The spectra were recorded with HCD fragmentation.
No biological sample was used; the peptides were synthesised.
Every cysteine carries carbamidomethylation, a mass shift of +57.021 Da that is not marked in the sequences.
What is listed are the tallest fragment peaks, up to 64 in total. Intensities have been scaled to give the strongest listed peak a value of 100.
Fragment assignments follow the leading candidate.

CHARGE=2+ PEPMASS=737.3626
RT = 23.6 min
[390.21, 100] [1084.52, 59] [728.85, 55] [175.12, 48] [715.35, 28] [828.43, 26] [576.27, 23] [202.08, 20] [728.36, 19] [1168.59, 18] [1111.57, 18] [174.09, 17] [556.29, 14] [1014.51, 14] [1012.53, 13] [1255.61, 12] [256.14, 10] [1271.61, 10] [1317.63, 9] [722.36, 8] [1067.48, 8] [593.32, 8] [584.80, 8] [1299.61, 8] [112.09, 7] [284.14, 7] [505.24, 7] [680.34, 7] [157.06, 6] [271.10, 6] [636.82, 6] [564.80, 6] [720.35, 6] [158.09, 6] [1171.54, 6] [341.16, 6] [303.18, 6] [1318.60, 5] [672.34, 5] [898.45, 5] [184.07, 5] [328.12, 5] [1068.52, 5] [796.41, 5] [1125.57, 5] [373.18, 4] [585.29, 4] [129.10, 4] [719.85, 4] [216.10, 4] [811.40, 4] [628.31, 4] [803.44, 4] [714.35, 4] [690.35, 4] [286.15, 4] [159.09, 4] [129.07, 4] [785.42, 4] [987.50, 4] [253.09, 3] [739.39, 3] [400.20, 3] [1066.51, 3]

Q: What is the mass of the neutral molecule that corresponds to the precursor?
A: Mass (neutral) 1472.711 Da, computed as (m/z − 1.00728) × 2.

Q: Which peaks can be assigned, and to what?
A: 175.12 y(1) +R, 303.18 y(2) +Q, 390.21 y(3) +S, 505.24 y(4) +D, 576.27 y(5) +A, 564.80 y(9)²⁺, 593.32 y(10)²⁺ +G, 636.82 y(11)²⁺ +S, 680.34 y(12)²⁺ +S, 202.08 b(2) +NS, 898.45 b(8), 1084.52 b(10) +AD, 1171.54 b(11) +S, 1299.61 b(12) +Q, 158.09 y(1)-NH3, 286.15 y(2)-NH3, 373.18 y(3)-NH3, 715.35 y(6)-NH3, 828.43 y(7)-NH3, 1014.51 y(8)-NH3, 1111.57 y(9)-NH3, 556.29 y(9)-NH3²⁺, 1168.59 y(10)-NH3, 584.80 y(10)-NH3²⁺, 1255.61 y(11)-NH3, 628.31 y(11)-NH3²⁺, 184.07 b(2)-H2O, 271.10 b(3)-H2O, 328.12 b(4)-H2O, 1066.51 b(10)-H2O, 1067.48 b(10)-NH3, 174.09 a(2), 1271.61 a(12), 728.36 prec-H2O²⁺, 728.85 prec-NH3²⁺, 216.10 int(SQ), 256.14 int(PW-CO), 284.14 int(PW), 341.16 int(GPW), 739.39 int(PWLRAD), 112.09 imm R-NH3, 159.09 imm W

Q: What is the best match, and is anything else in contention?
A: NSSGPWLRADSQR
Match confidence: secure, 99%

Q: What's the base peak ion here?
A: The annotation at m/z 390.21 is y(3), which stands for the last 3 residues (SQR), charge 1+.